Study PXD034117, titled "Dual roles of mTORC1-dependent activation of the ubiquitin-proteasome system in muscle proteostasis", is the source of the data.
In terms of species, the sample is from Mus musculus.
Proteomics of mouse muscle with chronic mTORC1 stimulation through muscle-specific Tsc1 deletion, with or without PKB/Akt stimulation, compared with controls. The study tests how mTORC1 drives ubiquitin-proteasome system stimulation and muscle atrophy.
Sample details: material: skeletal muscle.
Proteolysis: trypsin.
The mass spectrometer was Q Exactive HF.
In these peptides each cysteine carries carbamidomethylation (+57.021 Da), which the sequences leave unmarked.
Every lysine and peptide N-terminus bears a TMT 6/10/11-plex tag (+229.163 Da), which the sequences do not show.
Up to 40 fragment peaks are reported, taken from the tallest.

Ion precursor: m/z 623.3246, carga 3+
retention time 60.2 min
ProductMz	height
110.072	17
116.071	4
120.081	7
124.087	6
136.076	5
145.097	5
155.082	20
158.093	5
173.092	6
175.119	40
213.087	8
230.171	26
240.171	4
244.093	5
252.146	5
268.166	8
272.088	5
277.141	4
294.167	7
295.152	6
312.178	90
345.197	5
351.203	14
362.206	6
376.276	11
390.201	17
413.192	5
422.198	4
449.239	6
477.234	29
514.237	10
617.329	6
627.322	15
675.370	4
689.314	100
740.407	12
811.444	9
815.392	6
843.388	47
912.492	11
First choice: CSPDPGLTALLSDHR - almost certain, 99%
Mods: only the fixed ones
Chemical formula: C76[13C]4H131N22[15N]O26S
Calculated monoisotopic mass: 1866.9461 Da
Precursor mass error: +3.1 ppm
Intensity explained: 84%
Bonds covered: 11 of 14
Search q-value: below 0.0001
Species: Mus musculus
Neutral mass: 1866.952 Da
Residues the ladder does not order: P3-D4, P5-G6, S12-D13
Labelled peaks: 110.072: imm(H), 145.097: int(TA-CO), 155.082: int(PG), 158.093: y1-NH3, 173.092: int(TA), 175.119: y1, 213.087: int(PD), 230.171: intact tag, 268.166: int(PGL), 294.167: y2-H2O, 295.152: y2-NH3, 312.178: y2, 362.206: a1, 390.201: b1, 449.239: a2, 477.234: b2, 514.237: y4, 627.322: y5, 689.314: b4, 740.407: y6, 811.444: y7, 815.392: a6, 843.388: b6, 912.492: y8